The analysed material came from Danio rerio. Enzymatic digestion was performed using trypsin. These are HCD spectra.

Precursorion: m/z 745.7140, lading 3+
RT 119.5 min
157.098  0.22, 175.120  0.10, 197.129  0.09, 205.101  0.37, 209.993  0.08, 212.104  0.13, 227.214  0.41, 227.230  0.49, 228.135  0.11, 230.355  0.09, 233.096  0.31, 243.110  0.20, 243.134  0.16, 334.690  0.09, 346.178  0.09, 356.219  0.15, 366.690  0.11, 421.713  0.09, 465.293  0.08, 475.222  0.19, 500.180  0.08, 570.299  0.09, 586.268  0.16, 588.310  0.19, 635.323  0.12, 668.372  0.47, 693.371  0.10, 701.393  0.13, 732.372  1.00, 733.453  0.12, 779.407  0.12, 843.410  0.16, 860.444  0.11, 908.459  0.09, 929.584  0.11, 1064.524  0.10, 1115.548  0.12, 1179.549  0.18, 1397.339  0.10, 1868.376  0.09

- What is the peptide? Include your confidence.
  TMLELLNQLDGFQPNM[Oxidation]QVK (confidence 99%)

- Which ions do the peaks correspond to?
  635.323 y5; 732.372 y6; 366.690 y6^2; 1064.524 y9; 1179.549 y10; 233.096 b2; 346.178 b3; 475.222 b4; 588.310 b5; 701.393 b6; 668.372 y6-CH4SO; 334.690 y6-CH4SO^2; 843.410 y7-NH3; 1115.548 y10-CH4SO; 570.299 b5-H2O; 205.101 a2; 212.104 internal PN; 228.135 internal LN; 243.110 internal NQ; 243.134 internal LE; 356.219 internal LEL; 586.268 internal PNM[Oxidation]QV

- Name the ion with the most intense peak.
  m/z: 732.372 | Ion: y6 | Description: the last 6 residues (PNMQVK), charge 1+

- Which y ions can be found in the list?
  y5, y6, y9 and y10.

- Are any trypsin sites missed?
  Count: 0.

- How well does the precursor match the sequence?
  Calc. m/z 745.7098, error +5.7 ppm.